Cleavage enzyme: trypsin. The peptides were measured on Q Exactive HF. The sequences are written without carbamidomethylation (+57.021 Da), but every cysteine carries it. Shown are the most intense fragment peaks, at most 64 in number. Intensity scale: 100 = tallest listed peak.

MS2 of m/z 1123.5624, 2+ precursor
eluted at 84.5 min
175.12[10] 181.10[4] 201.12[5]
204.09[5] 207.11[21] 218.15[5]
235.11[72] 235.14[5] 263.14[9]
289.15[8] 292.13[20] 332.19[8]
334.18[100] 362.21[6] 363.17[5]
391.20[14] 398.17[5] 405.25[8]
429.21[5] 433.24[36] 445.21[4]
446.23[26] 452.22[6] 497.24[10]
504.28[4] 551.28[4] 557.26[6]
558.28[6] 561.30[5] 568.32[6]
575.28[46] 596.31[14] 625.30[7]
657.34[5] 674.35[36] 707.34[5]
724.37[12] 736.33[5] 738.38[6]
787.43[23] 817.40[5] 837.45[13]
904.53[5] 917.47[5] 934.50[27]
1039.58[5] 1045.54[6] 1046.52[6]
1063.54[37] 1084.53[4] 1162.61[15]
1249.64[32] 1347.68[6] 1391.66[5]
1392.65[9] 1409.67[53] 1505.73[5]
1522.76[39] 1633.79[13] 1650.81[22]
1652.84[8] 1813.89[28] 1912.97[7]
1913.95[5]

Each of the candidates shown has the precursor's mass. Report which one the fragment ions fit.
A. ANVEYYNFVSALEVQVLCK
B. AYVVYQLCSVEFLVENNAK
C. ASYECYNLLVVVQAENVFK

The peptide is AYVVYQLCSVEFLVENNAK (B). Matched b and y ions: 0 for A, 20 for B and 1 for C.

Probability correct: 99%
Explained peaks: y2-NH3 at 201.12; a2 at 207.11; y2 at 218.15; b2 at 235.11; YV-CO internal at 235.14; YV internal at 263.14; YQ internal at 292.13; y3 at 332.19; b3 at 334.18; YVV internal at 362.21; VYQ internal at 391.20; a4 at 405.25; y4-NH3 at 429.21; b4 at 433.24; y4 at 446.23; VYQL internal at 504.28; y5 at 575.28; b5 at 596.31; y6 at 674.35; b6-NH3 at 707.34; b6 at 724.37; y7 at 787.43; y14-NH3(2+) at 817.40; b7 at 837.45; y8-NH3 at 917.47; y8 at 934.50; y9-H2O at 1045.54; y9-NH3 at 1046.52; y9 at 1063.54; y10 at 1162.61; y11 at 1249.64; y12-H2O at 1391.66; y12-NH3 at 1392.65; y12 at 1409.67; y13-NH3 at 1505.73; y13 at 1522.76; y14-NH3 at 1633.79; y14 at 1650.81; y15 at 1813.89